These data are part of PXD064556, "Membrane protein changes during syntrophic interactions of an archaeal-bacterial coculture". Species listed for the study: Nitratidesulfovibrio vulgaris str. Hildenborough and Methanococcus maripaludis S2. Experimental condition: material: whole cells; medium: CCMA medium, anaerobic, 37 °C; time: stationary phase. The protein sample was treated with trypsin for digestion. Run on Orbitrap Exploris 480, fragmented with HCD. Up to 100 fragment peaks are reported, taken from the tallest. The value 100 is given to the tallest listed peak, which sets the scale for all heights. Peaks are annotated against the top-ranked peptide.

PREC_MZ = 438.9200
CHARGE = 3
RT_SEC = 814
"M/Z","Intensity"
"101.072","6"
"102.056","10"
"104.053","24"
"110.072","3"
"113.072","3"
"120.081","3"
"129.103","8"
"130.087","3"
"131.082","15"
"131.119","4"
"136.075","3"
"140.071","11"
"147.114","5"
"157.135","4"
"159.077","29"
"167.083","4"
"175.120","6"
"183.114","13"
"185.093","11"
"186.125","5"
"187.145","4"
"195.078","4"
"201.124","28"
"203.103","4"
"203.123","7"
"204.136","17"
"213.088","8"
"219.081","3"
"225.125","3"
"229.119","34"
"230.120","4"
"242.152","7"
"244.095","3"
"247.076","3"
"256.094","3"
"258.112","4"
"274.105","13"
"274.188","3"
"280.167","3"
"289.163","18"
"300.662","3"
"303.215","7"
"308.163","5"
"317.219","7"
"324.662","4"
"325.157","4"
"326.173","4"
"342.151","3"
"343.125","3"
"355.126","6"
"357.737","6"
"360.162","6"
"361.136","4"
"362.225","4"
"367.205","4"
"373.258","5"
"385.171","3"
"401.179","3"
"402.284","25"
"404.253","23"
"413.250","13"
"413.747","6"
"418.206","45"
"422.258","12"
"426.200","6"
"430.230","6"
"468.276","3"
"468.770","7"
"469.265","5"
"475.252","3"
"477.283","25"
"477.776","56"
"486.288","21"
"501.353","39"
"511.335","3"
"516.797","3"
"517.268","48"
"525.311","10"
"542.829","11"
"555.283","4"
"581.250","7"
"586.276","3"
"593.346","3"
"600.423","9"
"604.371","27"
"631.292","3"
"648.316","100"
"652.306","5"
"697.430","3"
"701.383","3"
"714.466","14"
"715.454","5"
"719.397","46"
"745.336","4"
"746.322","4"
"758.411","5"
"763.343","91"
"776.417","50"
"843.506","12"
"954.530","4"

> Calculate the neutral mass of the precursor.
1313.738 Da [(m/z − 1.00728) × 3].

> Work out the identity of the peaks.
y(1) +K at 147.114, y(2) +R at 303.215, y(3) +V at 402.284, y(4) +V at 501.353, y(5) +V at 600.423, y(6) +N at 714.466, y(6)^2 at 357.737, y(7) +E at 843.506, y(7)^2 at 422.258, y(8)^2 +Q at 486.288, y(9)^2 +L at 542.829, y(9)^3 at 362.225, y(1)-H2O at 129.103, y(1)-NH3 at 130.087, y(7)-H2O^2 at 413.250, y(7)-NH3^2 at 413.747, y(8)-H2O^2 at 477.283, y(8)-NH3^2 at 477.776, b(2)-H2O at 213.088, b(3)-H2O at 326.173, a(1) at 102.056, a(2) at 203.103, immonium Q at 101.072

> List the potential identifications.
  ETLQENVVVRK | very high
Apparently also in the isolation window: TGDSISIGK [z=2] - b(2) at 159.077, y(2) at 204.136, b(3) at 274.105, y(3) at 317.219, b(4) at 361.136, y(4) at 404.253, y(6) at 604.371, y(7) at 719.397, y(8) at 776.417